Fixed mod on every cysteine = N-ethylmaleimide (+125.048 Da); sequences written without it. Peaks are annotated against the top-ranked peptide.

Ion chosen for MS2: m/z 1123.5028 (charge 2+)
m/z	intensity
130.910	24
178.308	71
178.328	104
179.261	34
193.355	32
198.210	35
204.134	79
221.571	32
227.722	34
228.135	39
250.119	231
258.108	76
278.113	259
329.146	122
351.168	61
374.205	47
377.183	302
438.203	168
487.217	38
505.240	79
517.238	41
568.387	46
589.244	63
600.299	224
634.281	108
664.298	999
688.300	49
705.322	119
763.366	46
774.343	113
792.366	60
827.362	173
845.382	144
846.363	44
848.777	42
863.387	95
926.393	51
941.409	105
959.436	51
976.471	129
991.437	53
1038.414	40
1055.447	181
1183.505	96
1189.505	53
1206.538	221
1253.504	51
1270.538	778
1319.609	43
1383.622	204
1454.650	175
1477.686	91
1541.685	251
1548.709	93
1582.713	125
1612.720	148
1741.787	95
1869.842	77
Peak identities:
* 204.13 = y2
* 351.17 = y3
* 438.20 = y4
* 664.30 = y6
* 827.36 = y7
* 941.41 = y8
* 1055.45 = y9
* 1183.51 = y10
* 1270.54 = y11
* 1383.62 = y12
* 1454.65 = y13
* 1541.69 = y14
* 1612.72 = y15
* 1741.79 = y16
* 1869.84 = y17
* 278.11 = b2
* 377.18 = b3
* 505.24 = b4
* 634.28 = b5
* 705.32 = b6
* 792.37 = b7
* 863.39 = b8
* 976.47 = b9
* 1582.71 = b14
* 374.21 = y4-CH4SO
* 600.30 = y6-CH4SO
* 763.37 = y7-CH4SO
* 1038.41 = y9-NH3
* 1206.54 = y11-CH4SO
* 1253.50 = y11-NH3
* 1477.69 = y14-CH4SO
* 688.30 = b6-NH3
* 774.34 = b7-H2O
* 845.38 = b8-H2O
* 846.36 = b8-NH3
* 959.44 = b9-NH3
* 250.12 = a2
* 228.14 = VQ internal
* 258.11 = QE internal
* 329.15 = QEA internal
Best match: NYVQEASAISQNNYPESM[Oxidation]GK - very high
Calculated mass: 2244.9957 Da
Intensity explained: 88%

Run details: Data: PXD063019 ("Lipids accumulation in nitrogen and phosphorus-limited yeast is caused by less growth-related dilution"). The study's record names Yarrowia lipolytica and Rhodotorula toruloides. Protease for the digest: trypsin. Fragmentation was done with HCD.